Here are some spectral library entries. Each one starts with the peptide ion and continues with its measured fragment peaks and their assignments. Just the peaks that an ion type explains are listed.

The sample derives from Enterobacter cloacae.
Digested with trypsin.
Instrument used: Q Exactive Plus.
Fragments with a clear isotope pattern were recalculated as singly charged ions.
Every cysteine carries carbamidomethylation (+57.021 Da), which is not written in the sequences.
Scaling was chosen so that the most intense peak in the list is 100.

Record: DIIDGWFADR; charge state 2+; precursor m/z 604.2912
[86.0972,100] imm. L/I
[120.0812,15] imm. F
[159.0920,4] imm. W
[175.1197,20] y1
[201.1240,95] a2
[227.1777,3] internal II
[229.1187,40] b2
[273.1183,2] y2-NH3
[286.1411,2] internal IDG
[290.1486,2] y2
[344.1568,3] y3-NH3
[361.1834,5] y3
[508.2518,17] y4
[694.3379,3] y5
[751.3541,47] y6
[866.3817,65] y7
[979.4705,42] y8
Conf.: 0.99

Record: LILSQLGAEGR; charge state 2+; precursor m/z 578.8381
[84.0453,10] imm. E-H2O
[86.0973,100] imm. L/I
[101.0718,16] imm. Q
[102.0557,4] imm. E
[173.1293,4] internal LS-CO
[175.1196,18] y1
[199.1812,69] a2
[201.1240,11] internal LS
[216.0981,4] internal SQ
[227.1761,46] b2
[232.1410,8] y2
[311.1731,5] internal LSQ-H2O
[329.1849,6] internal LSQ
[340.2599,5] b3
[361.1866,3] y3
[432.2211,4] y4
[489.2433,39] y5
[602.3286,30] y6
[712.3759,4] y7-H2O
[713.3557,4] y7-NH3
[730.3795,13] y7
[817.4191,58] y8
[930.5037,72] y9
Conf.: 0.99